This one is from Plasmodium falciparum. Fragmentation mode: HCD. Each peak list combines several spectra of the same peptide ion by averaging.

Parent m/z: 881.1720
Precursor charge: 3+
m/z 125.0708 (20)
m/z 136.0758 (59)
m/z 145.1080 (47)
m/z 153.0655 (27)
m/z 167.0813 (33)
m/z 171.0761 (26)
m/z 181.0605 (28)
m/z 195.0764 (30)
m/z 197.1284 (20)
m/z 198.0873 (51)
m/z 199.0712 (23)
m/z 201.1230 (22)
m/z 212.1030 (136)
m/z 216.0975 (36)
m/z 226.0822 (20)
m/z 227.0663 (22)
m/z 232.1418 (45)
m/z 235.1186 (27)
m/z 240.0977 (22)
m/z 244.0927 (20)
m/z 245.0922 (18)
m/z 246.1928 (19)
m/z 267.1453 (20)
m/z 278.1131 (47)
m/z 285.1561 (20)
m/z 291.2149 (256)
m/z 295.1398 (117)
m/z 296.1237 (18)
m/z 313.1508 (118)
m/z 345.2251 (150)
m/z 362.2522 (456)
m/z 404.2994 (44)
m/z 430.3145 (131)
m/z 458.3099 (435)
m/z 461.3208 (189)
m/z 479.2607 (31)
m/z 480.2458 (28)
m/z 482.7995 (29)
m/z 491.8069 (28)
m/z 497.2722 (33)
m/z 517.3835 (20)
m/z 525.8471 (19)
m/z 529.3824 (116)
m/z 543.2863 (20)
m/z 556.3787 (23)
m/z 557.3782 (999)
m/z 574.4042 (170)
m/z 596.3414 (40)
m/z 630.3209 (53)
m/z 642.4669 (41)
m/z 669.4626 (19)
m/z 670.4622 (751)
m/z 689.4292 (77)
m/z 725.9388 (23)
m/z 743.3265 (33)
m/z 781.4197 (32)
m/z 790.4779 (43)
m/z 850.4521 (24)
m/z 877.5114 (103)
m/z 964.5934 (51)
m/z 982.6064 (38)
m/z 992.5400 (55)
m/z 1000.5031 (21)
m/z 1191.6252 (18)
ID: [iTRAQ4plex]-SLLVIPNTLAVNAAQDSTDLVAK[iTRAQ4plex] (prob. 0.99)
Mods: an iTRAQ 4-plex tag on the N-terminus and an iTRAQ 4-plex tag on K23
Elemental formula: C111[13C]6H201N29[15N]2O37
Calculated monoisotopic mass: 2640.4942 Da
Residues the ladder does not order: P6-T8, L9-A13, A14-Q15
Peak annotations:
| m/z | ion |
|---|---|
| 145.11 | tag ion |
| 198.09 | NT-H2O internal |
| 212.10 | PN internal |
| 216.10 | NT internal |
| 232.14 | b1 |
| 244.09 | QD internal |
| 285.16 | AVN internal |
| 291.21 | y1 |
| 295.14 | PNT-H2O internal |
| 313.15 | PNT internal |
| 345.23 | b2 |
| 362.25 | y2 |
| 430.31 | a3 |
| 458.31 | b3 |
| 461.32 | y3 |
| 497.27 | PNTLA internal |
| 529.38 | a4 |
| 557.38 | b4 |
| 574.40 | y4 |
| 596.34 | PNTLAV internal |
| 642.47 | a5 |
| 670.46 | b5 |
| 689.43 | y5 |
| 790.48 | y6 |
| 877.51 | y7 |
| 964.59 | b8-H2O |
| 982.61 | b8 |
| 992.54 | y8 |
| 1191.63 | y10 |